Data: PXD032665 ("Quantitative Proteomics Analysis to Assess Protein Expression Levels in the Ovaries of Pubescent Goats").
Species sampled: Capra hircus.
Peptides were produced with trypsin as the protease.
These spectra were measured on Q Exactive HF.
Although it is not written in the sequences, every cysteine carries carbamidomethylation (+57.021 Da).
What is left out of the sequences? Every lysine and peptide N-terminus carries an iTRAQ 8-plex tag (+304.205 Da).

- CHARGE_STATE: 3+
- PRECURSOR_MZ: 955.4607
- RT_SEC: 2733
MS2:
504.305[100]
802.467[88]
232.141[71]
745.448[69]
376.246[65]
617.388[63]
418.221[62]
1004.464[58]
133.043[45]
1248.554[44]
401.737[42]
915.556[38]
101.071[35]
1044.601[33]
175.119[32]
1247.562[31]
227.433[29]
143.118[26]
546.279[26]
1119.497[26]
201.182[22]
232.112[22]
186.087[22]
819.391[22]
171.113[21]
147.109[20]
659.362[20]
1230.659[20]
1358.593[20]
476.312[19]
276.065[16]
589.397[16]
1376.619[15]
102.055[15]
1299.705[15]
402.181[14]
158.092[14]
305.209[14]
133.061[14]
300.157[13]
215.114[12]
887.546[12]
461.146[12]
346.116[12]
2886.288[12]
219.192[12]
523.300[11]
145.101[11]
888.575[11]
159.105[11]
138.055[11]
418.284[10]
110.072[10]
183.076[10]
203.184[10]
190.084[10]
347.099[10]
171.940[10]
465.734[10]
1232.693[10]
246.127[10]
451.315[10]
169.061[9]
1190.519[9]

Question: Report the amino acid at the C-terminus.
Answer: Arginine, i.e. R.

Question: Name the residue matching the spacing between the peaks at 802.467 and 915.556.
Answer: The residue mass of leucine or isoleucine (L/I) is 113.084, which matches the gap of 113.089.

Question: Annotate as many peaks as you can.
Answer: 175.119 [y1+ +R]; 232.141 [y2+ +G]; 418.221 [y3+ +W]; 546.279 [y4+ +Q]; 659.362 [y5+ +L]; 819.391 [y6+ +C]; 1004.464 [y8+ +GQ]; 1119.497 [y9+ +D]; 1190.519 [y10+ +A]; 1247.562 [y11+ +G]; 376.246 [b1+ +A]; 504.305 [b2+ +Q]; 617.388 [b3+ +L]; 745.448 [b4+ +Q]; 802.467 [b5+ +G]; 915.556 [b6+ +L]; 1044.601 [b7+ +E]; 1230.659 [b9+ +AD]; 158.092 [y1-NH3+]; 215.114 [y2-NH3+]; 1358.593 [y12-NH3+]; 476.312 [a2+]; 589.397 [a3+]; 143.118 [int GL-CO]; 171.113 [int GL]; 186.087 [int QG]; 276.065 [int DC]; 300.157 [int GLE]; 346.116 [int GQC]; 347.099 [int ADC]; 402.181 [int QCL]; 461.146 [int DGQC]; 101.071 [imm. Q]; 102.055 [imm. E]; 133.043 [imm. C(cam)]

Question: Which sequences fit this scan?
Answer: AQLQGLEADCVQGADGQCLQWGR, very high

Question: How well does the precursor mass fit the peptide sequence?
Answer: m/z (calc) = 955.4622; error = -1.6 ppm.